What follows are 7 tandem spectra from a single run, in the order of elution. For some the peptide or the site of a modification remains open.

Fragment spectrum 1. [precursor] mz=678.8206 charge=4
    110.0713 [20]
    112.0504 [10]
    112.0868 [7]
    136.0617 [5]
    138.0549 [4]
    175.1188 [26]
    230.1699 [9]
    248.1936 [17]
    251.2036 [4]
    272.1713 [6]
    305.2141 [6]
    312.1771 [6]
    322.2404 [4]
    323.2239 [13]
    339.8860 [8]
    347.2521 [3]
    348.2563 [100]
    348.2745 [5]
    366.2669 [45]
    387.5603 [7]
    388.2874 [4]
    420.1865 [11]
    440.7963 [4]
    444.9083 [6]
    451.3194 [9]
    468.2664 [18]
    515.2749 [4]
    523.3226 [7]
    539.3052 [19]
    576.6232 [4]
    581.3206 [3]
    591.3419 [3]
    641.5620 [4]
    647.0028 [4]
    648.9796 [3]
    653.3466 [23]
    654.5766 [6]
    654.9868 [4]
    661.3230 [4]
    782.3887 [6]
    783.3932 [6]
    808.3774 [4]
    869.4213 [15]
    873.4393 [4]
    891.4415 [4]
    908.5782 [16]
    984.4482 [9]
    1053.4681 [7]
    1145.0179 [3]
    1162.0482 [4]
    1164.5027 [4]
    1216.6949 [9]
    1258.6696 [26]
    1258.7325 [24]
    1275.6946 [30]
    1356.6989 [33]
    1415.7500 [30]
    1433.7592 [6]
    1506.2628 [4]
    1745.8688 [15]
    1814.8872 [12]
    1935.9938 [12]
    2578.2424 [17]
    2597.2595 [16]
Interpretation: [TMTpro]-GNK[TMTpro]HDDGTQS[Phospho]DSENAGVHR
Confidence: strong, 95%
Also possible: none close
Elemental formula: C94[13C]14H173N32[15N]4O43P
Mass error: -0.5 ppm
Matched intensity: 41%
Backbone bonds with an ion: 14 of 18
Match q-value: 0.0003
Order not fixed by the main ion series: G1-K3, Q9-S10, G16-V17
Fragment ions:
    110.0713 [20] imm. H
    112.0504 [10] ?
    112.0868 [7] imm. R-NH3
    136.0617 [5] ?
    138.0549 [4] ?
    175.1188 [26] y1+
    230.1699 [9] ?
    248.1936 [17] ?
    251.2036 [4] ?
    272.1713 [6] ?
    305.2141 [6] intact tag
    312.1771 [6] y2+
    322.2404 [4] ?
    323.2239 [13] ?
    339.8860 [8] ?
    347.2521 [3] ?
    348.2563 [100] ?
    348.2745 [5] ?
    366.2669 [45] ?
    387.5603 [7] b5+++
    388.2874 [4] ?
    420.1865 [11] ?
    440.7963 [4] ?
    444.9083 [6] b7+++
    451.3194 [9] ?
    468.2664 [18] y4+
    515.2749 [4] ?
    523.3226 [7] b4++
    539.3052 [19] y5+
    576.6232 [4] ?
    581.3206 [3] ?
    591.3419 [3] ?
    641.5620 [4] ?
    647.0028 [4] ?
    648.9796 [3] ?
    653.3466 [23] y6+
    654.5766 [6] ?
    654.9868 [4] ?
    661.3230 [4] ?
    782.3887 [6] y7+
    783.3932 [6] ?
    808.3774 [4] ?
    869.4213 [15] y8+
    873.4393 [4] b11-H3PO4++
    891.4415 [4] ?
    908.5782 [16] b3+
    984.4482 [9] y9+
    1053.4681 [7] y10-H3PO4+
    1145.0179 [3] ?
    1162.0482 [4] ?
    1164.5027 [4] ?
    1216.6949 [9] ?
    1258.6696 [26] b6-NH3+
    1258.7325 [24] ?
    1275.6946 [30] b6+
    1356.6989 [33] ?
    1415.7500 [30] b8-H2O+
    1433.7592 [6] b8+
    1506.2628 [4] ?
    1745.8688 [15] b11-H3PO4+
    1814.8872 [12] ?
    1935.9938 [12] ?
    2578.2424 [17] ?
    2597.2595 [16] ?

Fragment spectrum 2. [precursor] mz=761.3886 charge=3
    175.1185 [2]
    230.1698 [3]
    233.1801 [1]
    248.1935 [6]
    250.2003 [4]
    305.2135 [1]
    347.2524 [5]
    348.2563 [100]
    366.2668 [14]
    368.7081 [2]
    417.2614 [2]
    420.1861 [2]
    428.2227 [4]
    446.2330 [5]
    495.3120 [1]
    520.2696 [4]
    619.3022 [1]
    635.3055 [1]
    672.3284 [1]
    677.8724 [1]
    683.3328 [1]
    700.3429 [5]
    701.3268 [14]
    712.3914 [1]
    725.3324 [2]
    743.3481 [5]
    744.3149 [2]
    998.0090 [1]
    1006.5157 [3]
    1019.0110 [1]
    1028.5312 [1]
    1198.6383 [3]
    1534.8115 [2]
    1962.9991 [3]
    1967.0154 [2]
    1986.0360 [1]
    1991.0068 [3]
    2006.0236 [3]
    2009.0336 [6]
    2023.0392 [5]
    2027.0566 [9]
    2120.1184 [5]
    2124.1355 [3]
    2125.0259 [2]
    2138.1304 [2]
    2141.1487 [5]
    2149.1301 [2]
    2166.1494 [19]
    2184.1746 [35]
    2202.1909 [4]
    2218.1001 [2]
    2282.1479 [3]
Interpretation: [TMTpro]-GRS[Phospho]QDYSDRPEK[TMTpro]R
Confidence: moderate, 80%
Also possible: [TMTpro]-GRSQDY[Phospho]SDRPEK[TMTpro]R, very weak, 5%
The peaks do not settle the modification site.
From protein: Regulating synaptic membrane exocytosis protein 1 (Rims1, Q9JIR4)
Protein's organism: Rattus norvegicus
Fragment ions (first sequence):
    175.1185 [2] y1+
    230.1698 [3] ?
    233.1801 [1] ?
    248.1935 [6] ?
    250.2003 [4] ?
    305.2135 [1] intact tag
    347.2524 [5] ?
    348.2563 [100] ?
    366.2668 [14] ?
    368.7081 [2] ?
    417.2614 [2] y4++
    420.1861 [2] ?
    428.2227 [4] ?
    446.2330 [5] ?
    495.3120 [1] y5++
    520.2696 [4] ?
    619.3022 [1] ?
    635.3055 [1] ?
    672.3284 [1] ?
    677.8724 [1] y8++
    683.3328 [1] ?
    700.3429 [5] ?
    701.3268 [14] ?
    712.3914 [1] ?
    725.3324 [2] ?
    743.3481 [5] ?
    744.3149 [2] ?
    998.0090 [1] ?
    1006.5157 [3] ?
    1019.0110 [1] ?
    1028.5312 [1] ?
    1198.6383 [3] ?
    1534.8115 [2] ?
    1962.9991 [3] ?
    1967.0154 [2] ?
    1986.0360 [1] ?
    1991.0068 [3] ?
    2006.0236 [3] ?
    2009.0336 [6] ?
    2023.0392 [5] ?
    2027.0566 [9] ?
    2120.1184 [5] ?
    2124.1355 [3] ?
    2125.0259 [2] ?
    2138.1304 [2] ?
    2141.1487 [5] ?
    2149.1301 [2] ?
    2166.1494 [19] ?
    2184.1746 [35] ?
    2202.1909 [4] ?
    2218.1001 [2] ?
    2282.1479 [3] precursor+

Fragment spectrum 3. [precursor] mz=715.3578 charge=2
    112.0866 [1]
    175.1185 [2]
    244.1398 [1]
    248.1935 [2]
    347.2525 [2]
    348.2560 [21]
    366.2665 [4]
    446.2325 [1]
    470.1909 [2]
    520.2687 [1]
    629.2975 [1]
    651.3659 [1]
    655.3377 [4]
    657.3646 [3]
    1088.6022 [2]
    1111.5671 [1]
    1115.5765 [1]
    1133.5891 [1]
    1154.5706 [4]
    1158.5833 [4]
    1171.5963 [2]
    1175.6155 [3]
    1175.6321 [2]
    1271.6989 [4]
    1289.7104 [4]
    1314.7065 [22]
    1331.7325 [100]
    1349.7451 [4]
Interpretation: [TMTpro]-LREQGAES[Phospho]R
Confidence: strong, 90%
Also possible: none close
Elemental formula: C49[13C]7H98N17[15N]2O22P
Mass error: -2.6 ppm
Matched intensity: 3%
Backbone bonds with an ion: 2 of 8
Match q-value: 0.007
From protein: Lamina-associated polypeptide 2, isoform beta (Tmpo, Q62733)
Protein's organism: Rattus norvegicus
Order not fixed by the main ion series: L1-E7
Fragment ions:
    112.0866 [1] imm. R-NH3
    175.1185 [2] y1+
    244.1398 [1] y2-H3PO4+
    248.1935 [2] ?
    347.2525 [2] ?
    348.2560 [21] ?
    366.2665 [4] ?
    446.2325 [1] ?
    470.1909 [2] ?
    520.2687 [1] ?
    629.2975 [1] y6-H3PO4+
    651.3659 [1] ?
    655.3377 [4] ?
    657.3646 [3] ?
    1088.6022 [2] b7+
    1111.5671 [1] ?
    1115.5765 [1] ?
    1133.5891 [1] ?
    1154.5706 [4] ?
    1158.5833 [4] ?
    1171.5963 [2] ?
    1175.6155 [3] ?
    1175.6321 [2] ?
    1271.6989 [4] ?
    1289.7104 [4] ?
    1314.7065 [22] ?
    1331.7325 [100] ?
    1349.7451 [4] ?

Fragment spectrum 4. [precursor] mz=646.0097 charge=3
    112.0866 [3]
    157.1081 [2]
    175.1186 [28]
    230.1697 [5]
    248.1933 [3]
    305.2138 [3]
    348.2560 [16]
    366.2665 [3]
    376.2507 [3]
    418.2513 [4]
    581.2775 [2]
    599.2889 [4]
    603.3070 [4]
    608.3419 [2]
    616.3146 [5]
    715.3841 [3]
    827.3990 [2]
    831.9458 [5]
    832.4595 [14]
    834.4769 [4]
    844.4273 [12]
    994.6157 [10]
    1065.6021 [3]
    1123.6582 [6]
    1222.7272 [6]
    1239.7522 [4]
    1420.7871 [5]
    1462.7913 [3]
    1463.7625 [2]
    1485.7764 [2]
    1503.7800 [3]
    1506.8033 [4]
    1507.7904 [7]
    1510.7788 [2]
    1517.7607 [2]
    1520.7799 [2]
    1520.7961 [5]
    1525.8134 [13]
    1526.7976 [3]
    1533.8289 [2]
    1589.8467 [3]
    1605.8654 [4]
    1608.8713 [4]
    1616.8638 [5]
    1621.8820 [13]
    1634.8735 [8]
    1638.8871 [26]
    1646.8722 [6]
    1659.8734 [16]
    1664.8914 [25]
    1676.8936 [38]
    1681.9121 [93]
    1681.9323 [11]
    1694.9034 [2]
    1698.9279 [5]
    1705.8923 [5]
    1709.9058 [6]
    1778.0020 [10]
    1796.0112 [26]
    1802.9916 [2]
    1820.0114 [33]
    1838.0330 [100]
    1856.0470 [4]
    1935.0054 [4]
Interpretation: [TMTpro]-AAK[TMTpro]DEVS[Phospho]ESRR
Confidence: strong, 85%
Also possible: [TMTpro]-AAK[TMTpro]DEVSES[Phospho]RR, very weak, 10%
The peaks do not settle the modification site.
Elemental formula: C65[13C]14H137N20[15N]4O29P
Mass error: +0.0 ppm
Matched intensity: 18%
Backbone bonds with an ion: 6 of 10
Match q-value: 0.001
From protein: Neurofilament light polypeptide (Nefl, P19527)
Protein's organism: Rattus norvegicus
Order not fixed by the main ion series: A2-D4, S7-E8, S9-R10
Fragment ions (first sequence):
    112.0866 [3] imm. R-NH3
    157.1081 [2] y1-H2O+
    175.1186 [28] y1+
    230.1697 [5] ?
    248.1933 [3] ?
    305.2138 [3] intact tag
    348.2560 [16] a1+
    366.2665 [3] ?
    376.2507 [3] b1+
    418.2513 [4] y3+
    581.2775 [2] ?
    599.2889 [4] ?
    603.3070 [4] ?
    608.3419 [2] ?
    616.3146 [5] y5-H3PO4+
    715.3841 [3] y6-H3PO4+
    827.3990 [2] ?
    831.9458 [5] ?
    832.4595 [14] b10-H3PO4++
    834.4769 [4] ?
    844.4273 [12] y7-H3PO4+
    994.6157 [10] b4+
    1065.6021 [3] ?
    1123.6582 [6] b5+
    1222.7272 [6] b6+
    1239.7522 [4] ?
    1420.7871 [5] b8-H3PO4+
    1462.7913 [3] y10-H3PO4+
    1463.7625 [2] ?
    1485.7764 [2] ?
    1503.7800 [3] ?
    1506.8033 [4] ?
    1507.7904 [7] ?
    1510.7788 [2] ?
    1517.7607 [2] ?
    1520.7799 [2] ?
    1520.7961 [5] ?
    1525.8134 [13] ?
    1526.7976 [3] ?
    1533.8289 [2] ?
    1589.8467 [3] ?
    1605.8654 [4] ?
    1608.8713 [4] ?
    1616.8638 [5] ?
    1621.8820 [13] ?
    1634.8735 [8] ?
    1638.8871 [26] ?
    1646.8722 [6] ?
    1659.8734 [16] ?
    1664.8914 [25] ?
    1676.8936 [38] ?
    1681.9121 [93] ?
    1681.9323 [11] ?
    1694.9034 [2] ?
    1698.9279 [5] ?
    1705.8923 [5] ?
    1709.9058 [6] ?
    1778.0020 [10] ?
    1796.0112 [26] ?
    1802.9916 [2] ?
    1820.0114 [33] ?
    1838.0330 [100] ?
    1856.0470 [4] ?
    1935.0054 [4] ?

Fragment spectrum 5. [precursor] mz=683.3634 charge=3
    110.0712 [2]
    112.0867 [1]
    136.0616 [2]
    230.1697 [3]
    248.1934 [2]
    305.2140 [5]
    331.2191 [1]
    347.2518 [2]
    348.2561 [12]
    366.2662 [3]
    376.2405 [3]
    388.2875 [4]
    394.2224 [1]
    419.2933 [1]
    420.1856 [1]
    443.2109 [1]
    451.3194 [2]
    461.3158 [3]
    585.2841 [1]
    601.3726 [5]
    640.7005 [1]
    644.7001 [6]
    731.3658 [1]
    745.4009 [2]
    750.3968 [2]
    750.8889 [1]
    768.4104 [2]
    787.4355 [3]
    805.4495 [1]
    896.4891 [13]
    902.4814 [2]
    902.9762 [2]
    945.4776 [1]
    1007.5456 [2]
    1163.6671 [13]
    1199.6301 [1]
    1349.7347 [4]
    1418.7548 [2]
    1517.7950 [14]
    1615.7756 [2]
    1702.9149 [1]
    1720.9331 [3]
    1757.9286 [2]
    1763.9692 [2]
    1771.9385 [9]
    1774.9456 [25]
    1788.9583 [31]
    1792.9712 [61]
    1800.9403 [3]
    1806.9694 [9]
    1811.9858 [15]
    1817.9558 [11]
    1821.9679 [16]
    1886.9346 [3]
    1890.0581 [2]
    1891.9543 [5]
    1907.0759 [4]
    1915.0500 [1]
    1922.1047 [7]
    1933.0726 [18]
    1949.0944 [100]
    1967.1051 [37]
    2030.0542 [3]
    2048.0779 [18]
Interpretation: [TMTpro]-RAS[Phospho]GEPSVESGRK[TMTpro]
Confidence: strong, 90%
Also possible: none close
Elemental formula: C70[13C]14H145N22[15N]4O30P
Mass error: -1.2 ppm
Matched intensity: 13%
Backbone bonds with an ion: 5 of 12
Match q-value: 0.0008
From protein: Dihydropyrimidinase-related protein 2 (Dpysl2, A0A8I6ANE0)
Protein's organism: Rattus norvegicus
Order not fixed by the main ion series: A2-S3, G4-E5, P6-E9, S10-R12
Fragment ions:
    110.0712 [2] ?
    112.0867 [1] imm. R-NH3
    136.0616 [2] ?
    230.1697 [3] ?
    248.1934 [2] ?
    305.2140 [5] intact tag
    331.2191 [1] ?
    347.2518 [2] ?
    348.2561 [12] ?
    366.2662 [3] ?
    376.2405 [3] y4++
    388.2875 [4] ?
    394.2224 [1] b5-H3PO4++
    419.2933 [1] ?
    420.1856 [1] ?
    443.2109 [1] b5++
    451.3194 [2] y1+
    461.3158 [3] b1+
    585.2841 [1] ?
    601.3726 [5] b3-H3PO4+
    640.7005 [1] ?
    644.7001 [6] ?
    731.3658 [1] ?
    745.4009 [2] y12-H3PO4++
    750.3968 [2] b12-H3PO4++
    750.8889 [1] ?
    768.4104 [2] ?
    787.4355 [3] b5-H3PO4+
    805.4495 [1] ?
    896.4891 [13] ?
    902.4814 [2] ?
    902.9762 [2] ?
    945.4776 [1] ?
    1007.5456 [2] ?
    1163.6671 [13] y8+
    1199.6301 [1] b9-H3PO4+
    1349.7347 [4] y10+
    1418.7548 [2] y11-H3PO4+
    1517.7950 [14] ?
    1615.7756 [2] ?
    1702.9149 [1] ?
    1720.9331 [3] ?
    1757.9286 [2] ?
    1763.9692 [2] ?
    1771.9385 [9] ?
    1774.9456 [25] ?
    1788.9583 [31] ?
    1792.9712 [61] ?
    1800.9403 [3] ?
    1806.9694 [9] ?
    1811.9858 [15] ?
    1817.9558 [11] ?
    1821.9679 [16] ?
    1886.9346 [3] ?
    1890.0581 [2] ?
    1891.9543 [5] ?
    1907.0759 [4] ?
    1915.0500 [1] ?
    1922.1047 [7] ?
    1933.0726 [18] ?
    1949.0944 [100] ?
    1967.1051 [37] ?
    2030.0542 [3] ?
    2048.0779 [18] precursor+

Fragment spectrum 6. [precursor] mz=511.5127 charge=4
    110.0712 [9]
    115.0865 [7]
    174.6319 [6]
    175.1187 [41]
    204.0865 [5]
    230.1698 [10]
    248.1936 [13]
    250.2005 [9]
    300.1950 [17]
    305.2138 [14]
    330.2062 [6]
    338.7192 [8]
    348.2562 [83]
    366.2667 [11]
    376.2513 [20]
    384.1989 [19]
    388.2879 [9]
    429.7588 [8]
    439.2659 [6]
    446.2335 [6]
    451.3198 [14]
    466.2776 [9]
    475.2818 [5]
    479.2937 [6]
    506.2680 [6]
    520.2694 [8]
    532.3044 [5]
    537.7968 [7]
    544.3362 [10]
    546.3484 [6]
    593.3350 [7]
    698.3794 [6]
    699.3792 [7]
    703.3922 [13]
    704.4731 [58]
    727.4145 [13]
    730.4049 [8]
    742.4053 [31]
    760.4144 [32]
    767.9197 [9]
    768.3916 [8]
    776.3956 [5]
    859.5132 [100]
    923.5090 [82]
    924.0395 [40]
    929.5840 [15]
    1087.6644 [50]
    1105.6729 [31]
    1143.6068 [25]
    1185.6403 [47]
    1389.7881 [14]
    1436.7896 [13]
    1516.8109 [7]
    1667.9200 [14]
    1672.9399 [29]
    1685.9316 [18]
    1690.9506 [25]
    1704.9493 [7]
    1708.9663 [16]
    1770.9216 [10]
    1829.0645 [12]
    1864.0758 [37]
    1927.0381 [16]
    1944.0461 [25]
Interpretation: [TMTpro]-AS[Phospho]SLDTRGS[Phospho]PK[TMTpro]R
Confidence: weak, 50%
Also possible: [TMTpro]-ASS[Phospho]LDTRGS[Phospho]PK[TMTpro]R, weak, 45%
The peaks do not settle the modification site.
From protein: CACN subunit beta associated regulatory protein (Cbarp, F1MAS1)
Protein's organism: Rattus norvegicus
Fragment ions (first sequence):
    110.0712 [9] ?
    115.0865 [7] ?
    174.6319 [6] ?
    175.1187 [41] y1+
    204.0865 [5] ?
    230.1698 [10] ?
    248.1936 [13] ?
    250.2005 [9] ?
    300.1950 [17] ?
    305.2138 [14] intact tag
    330.2062 [6] ?
    338.7192 [8] ?
    348.2562 [83] a1+
    366.2667 [11] ?
    376.2513 [20] b1+
    384.1989 [19] ?
    388.2879 [9] ?
    429.7588 [8] ?
    439.2659 [6] ?
    446.2335 [6] ?
    451.3198 [14] ?
    466.2776 [9] ?
    475.2818 [5] ?
    479.2937 [6] ?
    506.2680 [6] ?
    520.2694 [8] ?
    532.3044 [5] b3-H3PO4+
    537.7968 [7] b8-H3PO4++
    544.3362 [10] y7-H3PO4++
    546.3484 [6] ?
    593.3350 [7] ?
    698.3794 [6] y9-H2O++
    699.3792 [7] ?
    703.3922 [13] ?
    704.4731 [58] y3+
    727.4145 [13] ?
    730.4049 [8] ?
    742.4053 [31] ?
    760.4144 [32] b5-H3PO4+
    767.9197 [9] ?
    768.3916 [8] ?
    776.3956 [5] ?
    859.5132 [100] ?
    923.5090 [82] ?
    924.0395 [40] ?
    929.5840 [15] ?
    1087.6644 [50] y7-H3PO4+
    1105.6729 [31] ?
    1143.6068 [25] ?
    1185.6403 [47] y7+
    1389.7881 [14] ?
    1436.7896 [13] ?
    1516.8109 [7] ?
    1667.9200 [14] ?
    1672.9399 [29] ?
    1685.9316 [18] ?
    1690.9506 [25] ?
    1704.9493 [7] ?
    1708.9663 [16] ?
    1770.9216 [10] ?
    1829.0645 [12] ?
    1864.0758 [37] ?
    1927.0381 [16] ?
    1944.0461 [25] ?

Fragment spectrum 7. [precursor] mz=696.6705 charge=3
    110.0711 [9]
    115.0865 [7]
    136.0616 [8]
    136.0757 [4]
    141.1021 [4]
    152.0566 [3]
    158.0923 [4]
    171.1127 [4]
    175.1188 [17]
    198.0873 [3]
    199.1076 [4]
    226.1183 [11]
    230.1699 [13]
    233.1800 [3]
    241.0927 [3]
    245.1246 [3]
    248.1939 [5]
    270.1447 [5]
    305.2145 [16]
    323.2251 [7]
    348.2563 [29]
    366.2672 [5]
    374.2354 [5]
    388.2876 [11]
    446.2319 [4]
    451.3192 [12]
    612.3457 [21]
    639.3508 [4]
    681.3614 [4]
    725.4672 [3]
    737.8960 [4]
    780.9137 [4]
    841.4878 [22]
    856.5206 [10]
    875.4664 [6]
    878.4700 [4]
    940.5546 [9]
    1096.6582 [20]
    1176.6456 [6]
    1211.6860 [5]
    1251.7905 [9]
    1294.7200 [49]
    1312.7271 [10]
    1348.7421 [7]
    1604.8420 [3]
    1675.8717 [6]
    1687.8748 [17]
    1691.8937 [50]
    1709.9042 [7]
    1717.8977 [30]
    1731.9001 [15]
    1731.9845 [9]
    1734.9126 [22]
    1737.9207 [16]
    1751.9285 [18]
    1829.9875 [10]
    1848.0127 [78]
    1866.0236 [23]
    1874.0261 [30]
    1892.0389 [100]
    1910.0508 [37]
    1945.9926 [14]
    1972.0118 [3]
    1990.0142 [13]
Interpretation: [TMTpro]-S[Phospho]TS[Phospho]HDRVPQSIQIR
Confidence: weak, 50%
Also possible: [TMTpro]-S[Phospho]T[Phospho]SHDRVPQSIQIR, very weak, 35%
The peaks do not settle the modification site.
From protein: Rho GTPase-activating protein 21 (Arhgap21, A0A8I6GDA1)
Protein's organism: Rattus norvegicus
Fragment ions (first sequence):
    110.0711 [9] imm. H
    115.0865 [7] ?
    136.0616 [8] ?
    136.0757 [4] ?
    141.1021 [4] ?
    152.0566 [3] ?
    158.0923 [4] y1-NH3+
    171.1127 [4] ?
    175.1188 [17] y1+
    198.0873 [3] ?
    199.1076 [4] ?
    226.1183 [11] ?
    230.1699 [13] ?
    233.1800 [3] ?
    241.0927 [3] ?
    245.1246 [3] ?
    248.1939 [5] ?
    270.1447 [5] ?
    305.2145 [16] intact tag
    323.2251 [7] ?
    348.2563 [29] ?
    366.2672 [5] ?
    374.2354 [5] ?
    388.2876 [11] ?
    446.2319 [4] ?
    451.3192 [12] ?
    612.3457 [21] ?
    639.3508 [4] ?
    681.3614 [4] ?
    725.4672 [3] ?
    737.8960 [4] ?
    780.9137 [4] ?
    841.4878 [22] y7+
    856.5206 [10] ?
    875.4664 [6] ?
    878.4700 [4] ?
    940.5546 [9] y8+
    1096.6582 [20] y9+
    1176.6456 [6] ?
    1211.6860 [5] y10+
    1251.7905 [9] ?
    1294.7200 [49] ?
    1312.7271 [10] ?
    1348.7421 [7] y11+
    1604.8420 [3] ?
    1675.8717 [6] ?
    1687.8748 [17] ?
    1691.8937 [50] ?
    1709.9042 [7] ?
    1717.8977 [30] ?
    1731.9001 [15] ?
    1731.9845 [9] ?
    1734.9126 [22] ?
    1737.9207 [16] ?
    1751.9285 [18] ?
    1829.9875 [10] ?
    1848.0127 [78] ?
    1866.0236 [23] ?
    1874.0261 [30] ?
    1892.0389 [100] ?
    1910.0508 [37] ?
    1945.9926 [14] ?
    1972.0118 [3] ?
    1990.0142 [13] ?

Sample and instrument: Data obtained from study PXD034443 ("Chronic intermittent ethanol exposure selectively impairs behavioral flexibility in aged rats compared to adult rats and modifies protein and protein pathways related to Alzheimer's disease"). The sample under study is from Rattus norvegicus. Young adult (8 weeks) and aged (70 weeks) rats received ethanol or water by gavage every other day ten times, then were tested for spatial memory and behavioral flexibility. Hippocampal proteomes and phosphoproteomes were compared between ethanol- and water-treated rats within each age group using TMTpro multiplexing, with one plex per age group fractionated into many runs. Conditions of this sample: material: hippocampus; time: aged (70 weeks old at start); extract: phosphopeptide enrichment; tmt mix: ethanol gavage and water gavage rats; fraction: 5. Enzyme used for proteolysis: trypsin. These spectra were measured on Q Exactive HF.